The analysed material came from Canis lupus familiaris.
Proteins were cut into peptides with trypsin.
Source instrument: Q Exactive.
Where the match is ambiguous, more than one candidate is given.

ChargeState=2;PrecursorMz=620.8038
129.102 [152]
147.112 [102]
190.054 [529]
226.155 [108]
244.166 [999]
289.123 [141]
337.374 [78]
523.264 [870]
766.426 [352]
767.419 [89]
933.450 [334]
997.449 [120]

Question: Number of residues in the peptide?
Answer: 11 amino acid residues.

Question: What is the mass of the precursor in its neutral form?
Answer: Take the m/z, subtract 1.00728, multiply what remains by 2, and you get 1239.593 Da.

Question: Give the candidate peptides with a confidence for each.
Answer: [Acetyl]-M[Oxidation]VADPPRGDPK
Certainty: 99%

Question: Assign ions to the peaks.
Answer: y2 244.166 | internal-PPRGD 523.264 | b1 190.054 | y7 766.426 | b9-CH4SO 933.450 | y1-H2O 129.102 | b2 289.123 | b9 997.449 | y2-H2O 226.155 | y1 147.112

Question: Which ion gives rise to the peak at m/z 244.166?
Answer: Ion: y2. m/z: 244.166. Corresponds to the last 2 residues (PK), charge 1+.